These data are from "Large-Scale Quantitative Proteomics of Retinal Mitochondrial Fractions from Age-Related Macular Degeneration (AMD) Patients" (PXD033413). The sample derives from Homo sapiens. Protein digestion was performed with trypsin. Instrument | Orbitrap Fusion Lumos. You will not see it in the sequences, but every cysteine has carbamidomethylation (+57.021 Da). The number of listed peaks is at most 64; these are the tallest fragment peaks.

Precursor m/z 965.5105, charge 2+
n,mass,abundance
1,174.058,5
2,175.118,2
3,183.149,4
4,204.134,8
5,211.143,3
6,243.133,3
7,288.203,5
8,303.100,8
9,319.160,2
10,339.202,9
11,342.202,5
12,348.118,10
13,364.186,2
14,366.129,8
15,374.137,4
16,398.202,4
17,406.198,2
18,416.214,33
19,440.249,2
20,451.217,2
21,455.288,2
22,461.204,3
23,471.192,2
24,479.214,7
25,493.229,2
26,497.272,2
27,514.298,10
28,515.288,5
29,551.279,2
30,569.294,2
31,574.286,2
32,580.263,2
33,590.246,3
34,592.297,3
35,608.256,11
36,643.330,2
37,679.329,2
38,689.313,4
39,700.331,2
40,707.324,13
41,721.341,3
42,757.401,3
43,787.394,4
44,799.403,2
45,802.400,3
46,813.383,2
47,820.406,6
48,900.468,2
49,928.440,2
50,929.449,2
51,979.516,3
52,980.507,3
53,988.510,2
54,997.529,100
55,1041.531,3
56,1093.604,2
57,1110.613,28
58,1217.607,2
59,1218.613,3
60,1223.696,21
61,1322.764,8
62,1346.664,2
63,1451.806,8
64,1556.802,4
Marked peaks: y_1 at 175.118, y_2 at 288.203, y_4 at 514.298, y_7 at 787.394, y_8 at 900.468, y_9 at 997.529, y_10 at 1110.613, y_11 at 1223.696, y_12 at 1322.764, y_13 at 1451.806, b_3 at 366.129, b_4 at 479.214, b_5 at 608.256, b_6 at 707.324, b_7 at 820.406, y_4-NH3 at 497.272, y_9-H2O at 979.516, y_9-NH3 at 980.507, b_3-H2O at 348.118, b_4-H2O at 461.204, b_5-H2O at 590.246, b_6-H2O at 689.313, b_7-H2O at 802.400, a_4 at 451.217, a_5 at 580.263, a_6 at 679.329, int(LP-CO) at 183.149, int(LP) at 211.143, int(IE) at 243.133, int(IEV) at 342.202, int(SYI) at 364.186, int(YIE) at 406.198, int(IEVL) at 455.288, int(SYIE) at 493.229
Call: DSYIEVLLPLGSEPELR (99%)
PTMs: none
Elemental formula: C87H140N20O29
Error: -1.6 ppm
Bond coverage: 11 of 16
Organism: Homo sapiens
Neutral mass: 1929.006 Da